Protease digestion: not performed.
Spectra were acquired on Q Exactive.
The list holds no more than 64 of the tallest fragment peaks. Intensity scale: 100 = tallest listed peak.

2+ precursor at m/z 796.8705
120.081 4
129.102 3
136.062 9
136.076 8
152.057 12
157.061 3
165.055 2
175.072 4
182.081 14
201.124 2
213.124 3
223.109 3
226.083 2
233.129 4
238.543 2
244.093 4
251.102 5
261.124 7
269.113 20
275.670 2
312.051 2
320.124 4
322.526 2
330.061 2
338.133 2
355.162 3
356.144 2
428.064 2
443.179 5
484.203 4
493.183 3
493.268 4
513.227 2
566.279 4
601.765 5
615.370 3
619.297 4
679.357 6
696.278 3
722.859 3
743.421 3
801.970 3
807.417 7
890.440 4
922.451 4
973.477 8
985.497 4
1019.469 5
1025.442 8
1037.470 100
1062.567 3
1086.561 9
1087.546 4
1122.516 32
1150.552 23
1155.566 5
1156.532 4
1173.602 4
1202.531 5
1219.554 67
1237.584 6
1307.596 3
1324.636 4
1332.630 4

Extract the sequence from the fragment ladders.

The precursor has m/z 796.8705 and charge 2+, which gives a neutral mass of 1591.726 Da.

y ladder, starting at 19.018 for water plus a proton, read from the C-terminus:
y1 182.081: +163.063 = Y
y2 269.113: +87.032 = S
y3 356.144: +87.031 = S
y4 443.179: +87.035 = S
Delta (MH+ - last y): 1149.55 = an unassigned stretch

b-ion ladder, read starting at the N-terminus, from a single proton (1.007):
b? 566.279: +565.272 = an unassigned stretch
b? 679.357: +113.078 = L/I
b? 807.417: +128.060 = Q
b? 922.451: +115.034 = D
b? 1037.470: +115.019 = D
b? 1150.552: +113.082 = L/I
b? 1237.584: +87.032 = S
From the last b ion to the whole peptide (MH+, less water): 337.14 = an unassigned stretch

Putting the steps together: <565.272>LQDDLSSSY. This is not a full sequence. L = Leu or Ile.

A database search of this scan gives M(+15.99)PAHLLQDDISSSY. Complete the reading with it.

The gap of 565.272 is M(+15.99)PAHL, calculated 565.268.
Peptide mass: 1591.719 Da (calculated).

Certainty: 0.99
Assigned peaks:
ion	m/z
imm(Y)	136.076
int(SS-H2O)	157.061
int(SS)	175.072
y1	182.081
int(IS)	201.124
int(QD)	244.093
y2-H2O	251.102
y2	269.113
y3-H2O	338.133
y3	356.144
y4	443.179
b5	566.279
b11^2+	619.297
b6	679.357
b7-CH4SO	743.421
b7	807.417
b8	922.451
b9-CH4SO	973.477
b9-H2O	1019.469
b9	1037.470
b10-CH4SO	1086.561
y10-H2O	1122.516
b10	1150.552
b11	1237.584
b12-NH3	1307.596
b12	1324.636